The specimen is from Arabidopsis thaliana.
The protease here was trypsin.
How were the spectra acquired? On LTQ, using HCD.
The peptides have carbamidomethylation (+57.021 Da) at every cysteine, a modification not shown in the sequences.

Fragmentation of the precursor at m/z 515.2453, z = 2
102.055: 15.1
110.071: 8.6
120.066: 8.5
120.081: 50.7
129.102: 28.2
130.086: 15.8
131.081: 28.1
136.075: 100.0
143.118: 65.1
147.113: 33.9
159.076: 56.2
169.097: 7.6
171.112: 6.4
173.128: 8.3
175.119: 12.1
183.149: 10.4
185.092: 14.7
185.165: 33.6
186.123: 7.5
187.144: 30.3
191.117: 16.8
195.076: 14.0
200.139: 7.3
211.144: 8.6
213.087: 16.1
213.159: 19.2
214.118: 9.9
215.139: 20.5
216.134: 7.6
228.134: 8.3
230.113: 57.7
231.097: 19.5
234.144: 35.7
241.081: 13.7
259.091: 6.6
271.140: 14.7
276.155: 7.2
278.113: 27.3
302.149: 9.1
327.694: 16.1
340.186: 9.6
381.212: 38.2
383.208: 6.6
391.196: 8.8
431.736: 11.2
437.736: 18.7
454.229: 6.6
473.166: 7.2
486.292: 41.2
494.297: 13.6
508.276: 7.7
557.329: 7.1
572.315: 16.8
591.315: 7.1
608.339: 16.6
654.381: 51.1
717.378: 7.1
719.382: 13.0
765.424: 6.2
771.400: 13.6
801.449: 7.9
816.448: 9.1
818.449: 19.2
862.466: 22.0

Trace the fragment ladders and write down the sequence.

The precursor at m/z 515.2453, charge 2+, has a neutral mass of 1028.476 Da.

In the y series, reading runs from the C-terminus and begins at water plus a proton (19.018):
y1 147.113: +128.095 = K
y2 234.144: +87.031 = S
y3 381.212: +147.068 = F
y4 494.297: +113.085 = L/I
y5 608.339: +114.042 = N
y6 771.400: +163.061 = Y
Going from the last y ion to the whole peptide (MH+): 258.08 = a mass that would fit E + E

Sequence with mass gaps: <gap 258.08>YNLFSK. L = Leu or Ile.

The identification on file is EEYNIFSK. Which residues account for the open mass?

EE accounts for the 258.08 gap (calc. 258.085).
Whole peptide: calculated 1028.481 Da, measured 1028.476.

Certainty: very high, 99%
Assigned peaks:
- a1, 102.055
- imm(F), 120.081
- y1-H2O, 129.102
- y1-NH3, 130.086
- imm(Y), 136.075
- y1, 147.113
- y2-H2O, 216.134
- a2, 231.097
- y2, 234.144
- b2-H2O, 241.081
- b2, 259.091
- y3, 381.212
- internal YNI, 391.196
- y4, 494.297
- y5-NH3, 591.315
- y5, 608.339
- y6, 771.400